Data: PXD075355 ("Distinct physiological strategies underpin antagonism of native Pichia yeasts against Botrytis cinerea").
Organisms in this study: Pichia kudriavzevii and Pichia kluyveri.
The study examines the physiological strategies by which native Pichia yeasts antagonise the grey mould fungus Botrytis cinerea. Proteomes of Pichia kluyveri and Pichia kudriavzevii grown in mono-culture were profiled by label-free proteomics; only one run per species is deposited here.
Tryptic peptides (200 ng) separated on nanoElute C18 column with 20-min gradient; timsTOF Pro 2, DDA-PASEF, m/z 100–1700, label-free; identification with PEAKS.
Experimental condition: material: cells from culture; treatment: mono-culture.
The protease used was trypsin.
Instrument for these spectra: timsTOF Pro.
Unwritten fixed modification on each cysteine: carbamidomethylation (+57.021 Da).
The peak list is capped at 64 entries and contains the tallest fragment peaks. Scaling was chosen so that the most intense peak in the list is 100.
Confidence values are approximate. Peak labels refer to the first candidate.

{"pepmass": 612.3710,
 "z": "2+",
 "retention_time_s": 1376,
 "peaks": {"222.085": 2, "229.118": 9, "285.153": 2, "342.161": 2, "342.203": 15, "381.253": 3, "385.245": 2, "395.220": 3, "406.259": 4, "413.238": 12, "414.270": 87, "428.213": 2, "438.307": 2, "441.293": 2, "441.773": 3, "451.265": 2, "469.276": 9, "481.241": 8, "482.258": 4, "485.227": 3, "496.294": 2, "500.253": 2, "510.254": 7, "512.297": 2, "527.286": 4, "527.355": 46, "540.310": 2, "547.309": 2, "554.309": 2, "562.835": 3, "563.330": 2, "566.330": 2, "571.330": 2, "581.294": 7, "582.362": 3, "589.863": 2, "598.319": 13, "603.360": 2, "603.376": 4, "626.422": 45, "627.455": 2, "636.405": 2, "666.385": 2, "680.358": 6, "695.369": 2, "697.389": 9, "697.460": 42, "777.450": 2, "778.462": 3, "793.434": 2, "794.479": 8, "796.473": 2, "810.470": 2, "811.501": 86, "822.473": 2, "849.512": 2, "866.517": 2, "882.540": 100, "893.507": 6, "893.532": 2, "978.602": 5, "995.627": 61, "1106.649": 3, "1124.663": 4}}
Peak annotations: 414.270 -> y4+ | 527.355 -> y5+ | 626.422 -> y6+ | 697.460 -> y7+ | 811.501 -> y8+ | 406.259 -> y8++ | 882.540 -> y9+ | 441.773 -> y9++ | 995.627 -> y10+ | 1124.663 -> y11+ | 562.835 -> y11++ | 229.118 -> b2+ | 342.203 -> b3+ | 413.238 -> b4+ | 527.286 -> b5+ | 598.319 -> b6+ | 697.389 -> b7+ | 810.470 -> b8+ | 794.479 -> y8-NH3+ | 978.602 -> y10-NH3+ | 1106.649 -> y11-H2O+ | 510.254 -> b5-NH3+ | 581.294 -> b6-NH3+ | 680.358 -> b7-NH3+ | 385.245 -> a4+ | 603.360 -> prec-H2O++ | 285.153 -> int NAV | 428.213 -> int ELAN
Plausible peptides:
* VELANAVLPGLK (confident, 99%)
Modifications: none
Elemental formula: C56H98N14O16
Precursor error: -0.9 ppm
Share of listed intensity explained: 86%
Bonds covered: 8 of 11
Precursor neutral mass: 1222.727 Da